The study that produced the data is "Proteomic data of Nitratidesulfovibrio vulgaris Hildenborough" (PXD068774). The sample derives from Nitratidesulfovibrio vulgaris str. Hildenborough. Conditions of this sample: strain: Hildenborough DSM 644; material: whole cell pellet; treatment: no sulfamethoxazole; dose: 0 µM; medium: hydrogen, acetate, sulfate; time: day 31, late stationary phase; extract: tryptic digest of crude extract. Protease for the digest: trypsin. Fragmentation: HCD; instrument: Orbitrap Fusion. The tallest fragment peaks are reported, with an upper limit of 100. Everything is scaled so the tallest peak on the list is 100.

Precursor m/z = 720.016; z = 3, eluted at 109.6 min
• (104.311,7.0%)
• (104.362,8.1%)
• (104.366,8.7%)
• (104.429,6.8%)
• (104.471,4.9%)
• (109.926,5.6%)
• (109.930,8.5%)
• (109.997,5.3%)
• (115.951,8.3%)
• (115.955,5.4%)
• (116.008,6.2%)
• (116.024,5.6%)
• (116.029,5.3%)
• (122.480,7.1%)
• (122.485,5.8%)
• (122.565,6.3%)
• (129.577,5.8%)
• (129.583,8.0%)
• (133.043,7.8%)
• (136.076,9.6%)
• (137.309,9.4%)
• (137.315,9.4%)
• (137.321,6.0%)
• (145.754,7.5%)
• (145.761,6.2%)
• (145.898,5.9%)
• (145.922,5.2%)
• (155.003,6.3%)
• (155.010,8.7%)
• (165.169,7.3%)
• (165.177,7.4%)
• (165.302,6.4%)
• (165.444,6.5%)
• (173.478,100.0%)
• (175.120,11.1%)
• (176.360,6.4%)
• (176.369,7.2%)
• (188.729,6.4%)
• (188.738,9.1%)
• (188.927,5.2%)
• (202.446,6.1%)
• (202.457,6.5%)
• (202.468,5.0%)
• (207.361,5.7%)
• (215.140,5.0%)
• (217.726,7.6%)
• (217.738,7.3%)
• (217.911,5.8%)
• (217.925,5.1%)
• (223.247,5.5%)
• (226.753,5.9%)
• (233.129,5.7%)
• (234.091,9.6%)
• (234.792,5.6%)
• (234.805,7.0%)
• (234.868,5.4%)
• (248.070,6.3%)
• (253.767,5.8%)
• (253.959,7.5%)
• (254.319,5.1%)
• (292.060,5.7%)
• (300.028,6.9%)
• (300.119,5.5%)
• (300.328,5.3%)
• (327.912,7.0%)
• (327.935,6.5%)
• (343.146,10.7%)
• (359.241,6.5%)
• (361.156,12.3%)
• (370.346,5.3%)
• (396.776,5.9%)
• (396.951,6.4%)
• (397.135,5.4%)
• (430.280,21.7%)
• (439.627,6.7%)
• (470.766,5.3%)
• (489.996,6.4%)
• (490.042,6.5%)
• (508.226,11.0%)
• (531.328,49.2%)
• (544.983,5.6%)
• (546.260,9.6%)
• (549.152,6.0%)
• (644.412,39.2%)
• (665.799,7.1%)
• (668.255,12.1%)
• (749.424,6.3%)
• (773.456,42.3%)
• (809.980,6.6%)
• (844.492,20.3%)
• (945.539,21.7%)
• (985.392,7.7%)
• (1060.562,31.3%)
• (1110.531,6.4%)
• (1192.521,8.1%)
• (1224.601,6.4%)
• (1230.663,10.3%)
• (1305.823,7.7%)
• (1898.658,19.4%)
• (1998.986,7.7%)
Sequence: C[+57.0215]SLFC[+57.0215]PYGIDTAEITAIAR
How sure: 99%
Close rivals: none
Molecular formula: C94H148N24O30S2
Monoisotopic mass: 2157.0235 Da
Share of listed intensity explained: 35%
Protein: Reductase, iron-sulfur binding subunit, putative (DVU_1289, Q72CJ4)
Protein positions: 167-185
Organism: Nitratidesulfovibrio vulgaris
Observed mass: 2157.026 Da
Order taken from the database: C1-S2, P6-Y7, I17-A18
Matched peaks: y5 (531.328), y7 (773.456), y6 (644.412), y10 (1060.562), y9 (945.539), y4 (430.280), y8 (844.492), b3 (361.156), b5 (668.255), y1 (175.120), b4 (508.226), b3-H2O (343.146), y12 (1230.663), int. PYGID (546.260), imm(Y) (136.076), a1 (133.043), b8 (985.392), y3 (359.241), b2 (248.070)